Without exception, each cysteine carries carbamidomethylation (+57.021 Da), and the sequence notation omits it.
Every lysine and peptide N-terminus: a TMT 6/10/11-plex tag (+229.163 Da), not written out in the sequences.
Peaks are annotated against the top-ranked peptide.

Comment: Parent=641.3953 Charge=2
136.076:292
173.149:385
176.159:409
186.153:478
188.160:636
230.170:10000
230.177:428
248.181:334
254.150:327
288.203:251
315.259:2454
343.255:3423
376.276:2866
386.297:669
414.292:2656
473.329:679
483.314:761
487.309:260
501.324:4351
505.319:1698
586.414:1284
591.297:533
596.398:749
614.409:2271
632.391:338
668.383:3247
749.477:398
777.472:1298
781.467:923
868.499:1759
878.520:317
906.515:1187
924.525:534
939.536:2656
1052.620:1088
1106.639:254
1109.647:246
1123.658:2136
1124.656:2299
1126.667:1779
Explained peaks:
* 376.276 = y1 +K
* 505.319 = y2 +E
* 668.383 = y3 +Y
* 781.467 = y4 +I
* 868.499 = y5 +S
* 939.536 = y6 +A
* 343.255 = b1 +L
* 414.292 = b2 +A
* 501.324 = b3 +S
* 614.409 = b4 +I
* 777.472 = b5 +Y
* 906.515 = b6 +E
* 487.309 = y2-H2O
* 483.314 = b3-H2O
* 596.398 = b4-H2O
* 315.259 = a1
* 386.297 = a2
* 473.329 = a3
* 586.414 = a4
* 749.477 = a5
* 878.520 = a6
* 632.391 = prec-H2O^2
* 136.076 = Y immonium
* 230.170 = cleaved tag
Proposed peptides: {"LASIYEK": "possible, 50%", "LASLYEK": "possible, 50%"}
The sequence fits with Ile and with Leu.

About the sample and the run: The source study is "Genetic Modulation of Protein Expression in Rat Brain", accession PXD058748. In terms of species, the sample is from Rattus norvegicus. Experimental condition: material: whole brain. Protease: trypsin. Instrument = Orbitrap Fusion; fragmentation = HCD.